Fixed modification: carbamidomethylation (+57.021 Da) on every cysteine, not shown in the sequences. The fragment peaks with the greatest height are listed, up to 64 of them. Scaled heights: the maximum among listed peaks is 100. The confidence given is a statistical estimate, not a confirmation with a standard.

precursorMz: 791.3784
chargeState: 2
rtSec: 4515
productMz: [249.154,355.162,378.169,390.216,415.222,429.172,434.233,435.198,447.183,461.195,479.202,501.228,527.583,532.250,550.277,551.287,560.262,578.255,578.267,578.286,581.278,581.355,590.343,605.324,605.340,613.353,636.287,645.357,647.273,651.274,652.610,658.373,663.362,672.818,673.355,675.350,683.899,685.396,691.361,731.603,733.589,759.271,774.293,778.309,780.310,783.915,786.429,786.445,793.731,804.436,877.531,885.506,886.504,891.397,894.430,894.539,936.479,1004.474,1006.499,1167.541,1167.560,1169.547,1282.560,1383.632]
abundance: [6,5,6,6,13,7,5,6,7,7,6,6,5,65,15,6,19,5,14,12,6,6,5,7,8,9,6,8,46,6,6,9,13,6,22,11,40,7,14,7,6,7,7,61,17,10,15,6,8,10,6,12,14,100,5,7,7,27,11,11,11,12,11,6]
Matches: {"SIVDYILMDPMER": "99%"}
Modifications: none
Precursor mass error: -9.9 ppm
Explained intensity: 51%
Backbone bonds with an ion: 8 of 12
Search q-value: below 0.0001
Precursor neutral mass: 1580.742 Da
Residues whose order the peaks leave open: S1-V3, M11-R13
Interpreted peaks:
- b4, 415.222
- y3, 435.198
- y4, 532.250
- b5-H2O, 560.262
- b5, 578.286
- y5, 647.273
- a6, 663.362
- b6-H2O, 673.355
- b6, 691.361
- y6, 778.309
- b7-H2O, 786.445
- b7, 804.436
- y7, 891.397
- y8, 1004.474
- y9, 1167.560
- y10, 1282.560

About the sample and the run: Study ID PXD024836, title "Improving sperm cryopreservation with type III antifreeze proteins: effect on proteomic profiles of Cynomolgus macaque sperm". Proteins were proteolysed with trypsin. Measurements were performed with timsTOF Pro as the instrument.